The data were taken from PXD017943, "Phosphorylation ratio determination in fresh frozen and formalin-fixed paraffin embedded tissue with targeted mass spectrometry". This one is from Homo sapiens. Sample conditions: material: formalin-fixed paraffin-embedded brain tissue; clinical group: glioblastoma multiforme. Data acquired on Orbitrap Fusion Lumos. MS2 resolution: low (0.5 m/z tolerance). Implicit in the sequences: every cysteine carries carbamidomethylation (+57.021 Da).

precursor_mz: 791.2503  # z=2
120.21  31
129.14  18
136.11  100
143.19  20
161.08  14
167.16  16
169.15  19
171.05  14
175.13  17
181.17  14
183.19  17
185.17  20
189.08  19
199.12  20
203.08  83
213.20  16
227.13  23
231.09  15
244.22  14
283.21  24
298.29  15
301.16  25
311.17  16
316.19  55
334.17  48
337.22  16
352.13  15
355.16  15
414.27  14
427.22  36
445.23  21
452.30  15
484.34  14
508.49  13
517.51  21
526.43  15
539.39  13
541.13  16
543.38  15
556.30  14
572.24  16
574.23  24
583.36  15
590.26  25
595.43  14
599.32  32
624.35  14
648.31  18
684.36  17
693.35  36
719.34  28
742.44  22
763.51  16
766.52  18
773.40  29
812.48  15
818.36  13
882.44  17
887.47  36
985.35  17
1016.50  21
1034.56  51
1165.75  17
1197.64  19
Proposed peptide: STYFS(ph)DEEELS(ph)D [90%]; ST(ph)YFSDEEELS(ph)D [10%]
The fragments leave the site open.
Calculated monoisotopic mass: 1580.4845 Da | Explained intensity: 38% | Bonds covered: 5 of 11 | Measured neutral mass: 1580.486 Da
Peak labels, assuming the first: 301.16 = y(2) | 414.27 = y(3) | 543.38 = y(4) | 189.08 = b(2) | 352.13 = b(3) | 203.08 = y(2)-H3PO4 | 316.19 = y(3)-H3PO4 | 445.23 = y(4)-H3PO4 | 574.23 = y(5)-H3PO4 | 818.36 = y(7)-H3PO4 | 985.35 = y(8)-H3PO4 | 171.05 = b(2)-H2O | 334.17 = b(3)-H2O | 648.31 = b(5)-H2O | 161.08 = a(2) | 742.44 = precursor-H3PO4++ | 120.21 = F immonium | 136.11 = Y immonium